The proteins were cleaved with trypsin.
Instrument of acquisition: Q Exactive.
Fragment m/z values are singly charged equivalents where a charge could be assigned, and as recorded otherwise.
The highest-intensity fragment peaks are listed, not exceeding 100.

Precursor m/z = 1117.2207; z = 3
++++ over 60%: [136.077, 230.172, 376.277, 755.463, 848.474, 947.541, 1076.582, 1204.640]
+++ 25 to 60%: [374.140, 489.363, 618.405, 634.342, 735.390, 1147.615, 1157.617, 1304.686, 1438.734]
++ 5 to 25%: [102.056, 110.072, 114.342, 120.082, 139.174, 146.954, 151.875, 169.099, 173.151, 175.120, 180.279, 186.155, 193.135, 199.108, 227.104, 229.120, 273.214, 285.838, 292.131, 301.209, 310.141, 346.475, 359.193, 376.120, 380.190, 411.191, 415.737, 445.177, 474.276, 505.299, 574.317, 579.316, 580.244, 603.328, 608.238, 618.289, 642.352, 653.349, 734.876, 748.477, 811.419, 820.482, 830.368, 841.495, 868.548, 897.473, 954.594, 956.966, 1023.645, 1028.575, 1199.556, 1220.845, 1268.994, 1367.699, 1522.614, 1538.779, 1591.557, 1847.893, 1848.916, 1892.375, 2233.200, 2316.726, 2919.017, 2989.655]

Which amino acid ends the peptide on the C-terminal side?
Lysine (K)

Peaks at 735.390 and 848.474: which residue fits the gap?
The gap amounts to 113.084; the matching residue is leucine or isoleucine (L/I) at residue mass 113.084.

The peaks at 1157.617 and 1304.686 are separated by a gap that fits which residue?
It works out to 147.069, which fits phenylalanine (F) (residue mass 147.068).

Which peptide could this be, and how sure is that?
#1 [TMT6plex]-AGFETLVEAGYAPEM[Oxidation]AYFEC[Carbamidomethyl]LHELK[TMT6plex] 0.99

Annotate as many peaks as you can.
376.277 [y1+], 489.363 [y2+], 618.405 [y3+], 755.463 [y4+], 868.548 [y5+], 1028.575 [y6+], 1157.617 [y7+], 579.316 [y7++], 1304.686 [y8+], 1538.779 [y10+], 301.209 [b1+], 505.299 [b3+], 634.342 [b4+], 735.390 [b5+], 848.474 [b6+], 947.541 [b7+], 1076.582 [b8+], 1147.615 [b9+], 1204.640 [b10+], 1367.699 [b11+], 1438.734 [b12+], 273.214 [a1+], 820.482 [a6+], 169.099 [AP internal], 199.108 [PE-CO internal], 227.104 [PE internal], 229.120 [VE internal], 292.131 [AGY internal], 374.140 [PEM[Oxidation] internal], 445.177 [APEM[Oxidation] internal], 608.238 [PEM[Oxidation]AY internal], 102.056 [immonium E], 110.072 [immonium H], 120.082 [immonium F], 136.077 [immonium Y], 230.172 [tag ion]

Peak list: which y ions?
y1, y2, y3, y4, y5, y6, y7, y8 and y10.

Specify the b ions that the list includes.
b1, b3, b4, b5, b6, b7, b8, b9, b10, b11 and b12.

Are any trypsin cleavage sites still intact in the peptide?
Missed sites: 0.